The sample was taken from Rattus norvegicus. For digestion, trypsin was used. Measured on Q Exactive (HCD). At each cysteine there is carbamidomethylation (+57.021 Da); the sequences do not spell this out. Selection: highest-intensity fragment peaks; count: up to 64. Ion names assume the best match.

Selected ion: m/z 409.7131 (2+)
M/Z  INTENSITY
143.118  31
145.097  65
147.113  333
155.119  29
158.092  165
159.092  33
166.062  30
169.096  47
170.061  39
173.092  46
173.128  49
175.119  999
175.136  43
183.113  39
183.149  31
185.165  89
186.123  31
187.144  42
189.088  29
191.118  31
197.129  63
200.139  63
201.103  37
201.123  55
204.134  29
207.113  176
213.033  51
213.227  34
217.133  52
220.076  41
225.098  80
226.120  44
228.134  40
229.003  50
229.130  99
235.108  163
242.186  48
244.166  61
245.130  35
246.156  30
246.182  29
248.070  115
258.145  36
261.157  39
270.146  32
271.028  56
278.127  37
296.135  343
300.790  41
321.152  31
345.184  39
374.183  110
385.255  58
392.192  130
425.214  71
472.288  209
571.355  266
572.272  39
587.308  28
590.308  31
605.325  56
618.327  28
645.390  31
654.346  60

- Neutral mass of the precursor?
  Using (m/z − 1.00728) × 2, the mass is 817.412 Da.

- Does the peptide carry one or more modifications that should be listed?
  No, none to report.

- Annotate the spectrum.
  175.119 (y1), 385.255 (y3), 472.288 (y4), 571.355 (y5), 248.070 (b2), 158.092 (y1-NH3), 228.134 (y4-NH3++), 220.076 (a2)

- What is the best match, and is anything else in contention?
  SCVSPLR (prob. 0.85); else anything else (prob. 0.15)

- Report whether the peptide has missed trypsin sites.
  None were missed.

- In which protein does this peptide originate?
  cGMP-inhibited 3',5'-cyclic phosphodiesterase 3B (Pde3b, Q63085), residues 41 to 47.